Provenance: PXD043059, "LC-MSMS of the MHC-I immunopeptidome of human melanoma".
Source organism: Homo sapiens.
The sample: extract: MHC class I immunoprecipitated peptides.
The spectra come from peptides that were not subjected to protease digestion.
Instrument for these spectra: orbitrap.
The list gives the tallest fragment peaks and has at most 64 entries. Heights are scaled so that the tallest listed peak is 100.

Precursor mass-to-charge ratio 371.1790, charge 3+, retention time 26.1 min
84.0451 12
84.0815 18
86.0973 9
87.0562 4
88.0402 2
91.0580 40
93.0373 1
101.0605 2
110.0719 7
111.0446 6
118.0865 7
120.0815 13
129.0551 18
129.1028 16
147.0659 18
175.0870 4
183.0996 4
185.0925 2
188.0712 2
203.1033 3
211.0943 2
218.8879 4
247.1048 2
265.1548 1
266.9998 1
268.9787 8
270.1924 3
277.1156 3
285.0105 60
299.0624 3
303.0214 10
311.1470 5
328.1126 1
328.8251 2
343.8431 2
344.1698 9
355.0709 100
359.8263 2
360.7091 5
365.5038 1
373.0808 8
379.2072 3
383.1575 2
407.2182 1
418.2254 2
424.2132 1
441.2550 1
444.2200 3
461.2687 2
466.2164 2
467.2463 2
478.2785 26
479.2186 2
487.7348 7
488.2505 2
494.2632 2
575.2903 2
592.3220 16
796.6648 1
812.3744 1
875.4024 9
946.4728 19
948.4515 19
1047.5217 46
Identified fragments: 84.0451 E-H2O immonium, 84.0815 K-NH3 immonium, 87.0562 N immonium, 88.0402 D immonium, 118.0865 y(1)+, 120.0815 F immonium, 265.1548 y(2)+, 328.1126 b(3)-CH4SO+, 360.7091 y(6)++, 365.5038 precursor-NH3+++, 418.2254 y(7)++, 478.2785 y(4)+, 575.2903 y(5)-NH3+, 592.3220 y(5)+, 946.4728 y(8)-H2O+
Top hit: M[Oxidation]EDKNGRFV
Estimated confidence: 99%
Modifications: oxidation on M1 | Chemical formula: C46H74N14O16S | Theoretical neutral mass: 1110.5128 Da | Share of listed intensity explained: 22% | Bond coverage: 6 of 8 | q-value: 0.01 | Precursor neutral mass: 1110.515 Da